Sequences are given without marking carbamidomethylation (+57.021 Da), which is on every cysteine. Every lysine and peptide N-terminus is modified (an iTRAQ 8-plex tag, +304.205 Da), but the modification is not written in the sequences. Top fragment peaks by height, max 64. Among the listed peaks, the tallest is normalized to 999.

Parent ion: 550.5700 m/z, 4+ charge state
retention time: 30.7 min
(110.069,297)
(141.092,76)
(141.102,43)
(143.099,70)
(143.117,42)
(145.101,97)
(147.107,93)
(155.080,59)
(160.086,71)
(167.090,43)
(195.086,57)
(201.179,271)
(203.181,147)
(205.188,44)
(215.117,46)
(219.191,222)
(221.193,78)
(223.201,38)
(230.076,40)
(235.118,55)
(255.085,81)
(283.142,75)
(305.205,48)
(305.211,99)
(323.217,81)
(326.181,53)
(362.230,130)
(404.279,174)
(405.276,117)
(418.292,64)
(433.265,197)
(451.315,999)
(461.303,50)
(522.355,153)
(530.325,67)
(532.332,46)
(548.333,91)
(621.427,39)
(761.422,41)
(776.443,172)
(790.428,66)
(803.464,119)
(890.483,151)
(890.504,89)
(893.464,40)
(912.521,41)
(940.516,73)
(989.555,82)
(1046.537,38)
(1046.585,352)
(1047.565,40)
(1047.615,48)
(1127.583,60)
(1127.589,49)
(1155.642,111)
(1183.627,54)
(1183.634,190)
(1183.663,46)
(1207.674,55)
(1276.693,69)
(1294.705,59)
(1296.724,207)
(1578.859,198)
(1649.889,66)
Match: VGSLDNVGHLPAGGAVK 99%
PTMs: only the fixed ones; Elemental formula: C83[13C]14H163N27[15N]2O28; Theoretical neutral mass: 2198.2633 Da; Matched intensity: 50%; Backbone bonds with an ion: 13 of 16; Protein match: Microtubule-associated protein 4 (Map4, P27546); Residues whose order the peaks leave open: L4-D5, P11-G13
Assignments:
  110.07 Imm-H
  195.09 int(GH)
  230.08 int(DN)
  305.21 cleaved tag
  404.28 b1
  451.32 y1
  461.30 b2
  530.33 b3-H2O
  548.33 b3
  621.43 y3
  761.42 b13++
  776.44 b5
  890.48 b6
  989.56 b7
  1046.59 b8
  1155.64 a9
  1183.63 b9
  1296.72 b10
  1578.86 b14
  1649.89 b15

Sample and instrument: Organism: Mus musculus. Experimental condition: material: cultured fibroblast cells; time: 24 h treatment; medium: DMEM with 10% fetal bovine serum; mixed in run: normal NIH-3T3 and Ras-transformed NIH-3T3 cells treated with vehicle (DMSO), geldanamycin, PU-H71 or pochoxime A. enzyme=trypsin. What were the spectra measured on? TripleTOF 5600.